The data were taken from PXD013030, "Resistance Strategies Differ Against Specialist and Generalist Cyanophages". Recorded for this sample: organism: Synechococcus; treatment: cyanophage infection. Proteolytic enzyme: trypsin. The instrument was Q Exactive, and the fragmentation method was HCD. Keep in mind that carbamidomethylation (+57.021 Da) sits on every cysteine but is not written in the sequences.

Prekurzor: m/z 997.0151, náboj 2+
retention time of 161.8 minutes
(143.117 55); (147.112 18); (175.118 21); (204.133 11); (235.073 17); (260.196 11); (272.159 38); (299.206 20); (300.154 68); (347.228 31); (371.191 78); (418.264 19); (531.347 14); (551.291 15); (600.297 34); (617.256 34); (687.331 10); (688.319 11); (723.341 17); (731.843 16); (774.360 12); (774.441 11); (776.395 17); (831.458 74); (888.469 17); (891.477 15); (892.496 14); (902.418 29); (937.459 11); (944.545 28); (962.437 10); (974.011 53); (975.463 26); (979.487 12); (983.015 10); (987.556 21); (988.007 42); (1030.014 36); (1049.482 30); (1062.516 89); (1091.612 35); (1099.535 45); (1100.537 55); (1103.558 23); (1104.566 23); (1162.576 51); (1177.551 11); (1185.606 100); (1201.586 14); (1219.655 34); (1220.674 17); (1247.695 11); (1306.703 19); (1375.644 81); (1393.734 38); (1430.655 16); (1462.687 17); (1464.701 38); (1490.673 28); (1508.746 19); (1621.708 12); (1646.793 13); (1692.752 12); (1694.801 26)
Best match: KAVS[Formyl]ADSSGAFIGGGELASLK
Probability: 85%
Other candidates: nothing close
Modified residues: formylation on S4
Calculated mass: 1992.0164 Da
Precursor error: -0.4 ppm
Matched intensity: 47%
Stretches of unproven order: K1-V3, S4-A5, G9-A10, G14-E16
Annotation: 371.191 int(GELA), 831.458 y9, 300.154 int(GEL), 1162.576 b12, 988.007 precursor-H2O++, 272.159 int(LAS), 1393.734 y15, 1091.612 y11, 600.297 b6, 1219.655 y13, 347.228 y3, 1049.482 b11, 902.418 b10, 944.545 y10, 1694.801 y18, 299.206 b3, 1306.703 y14, 1508.746 y16, 418.264 y4, 147.112 y1, 1462.687 b16, 723.341 b16-NH3++, 731.843 b16++, 531.347 y5, 1201.586 b13-H2O, 1646.793 b18, 774.360 b8, 260.196 y2, 774.441 y8, 687.331 b7